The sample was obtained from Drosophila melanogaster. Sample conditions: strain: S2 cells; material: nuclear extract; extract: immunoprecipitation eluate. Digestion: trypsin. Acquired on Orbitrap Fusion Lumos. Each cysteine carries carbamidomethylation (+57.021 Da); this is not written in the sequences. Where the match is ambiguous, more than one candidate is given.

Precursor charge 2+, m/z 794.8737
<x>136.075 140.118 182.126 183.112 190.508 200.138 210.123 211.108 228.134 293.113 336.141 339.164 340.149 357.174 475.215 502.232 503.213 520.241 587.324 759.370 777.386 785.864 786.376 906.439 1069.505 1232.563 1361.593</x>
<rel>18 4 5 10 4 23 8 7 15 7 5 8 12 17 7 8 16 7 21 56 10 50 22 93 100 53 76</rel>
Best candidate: QVEYYFGDANLNR (prob. 99%)
Molecular formula: C71H101N19O23; Bonds covered: 6 of 12; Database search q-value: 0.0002; Organism: Drosophila melanogaster; Measured neutral mass: 1587.733 Da; Residues the ladder does not order: Q1-V2, G7-D8, A9-R13
Peaks accounted for: 587.324 = y5, 759.370 = y7 +GD, 906.439 = y8 +F, 1069.505 = y9 +Y, 1232.563 = y10 +Y, 1361.593 = y11 +E, 228.134 = b2 +QV, 357.174 = b3 +E, 520.241 = b4 +Y, 210.123 = b2-H2O, 211.108 = b2-NH3, 339.164 = b3-H2O, 340.149 = b3-NH3, 502.232 = b4-H2O, 503.213 = b4-NH3, 200.138 = a2, 785.864 = precursor-H2O 2+, 293.113 = int. EY, 136.075 = Imm-Y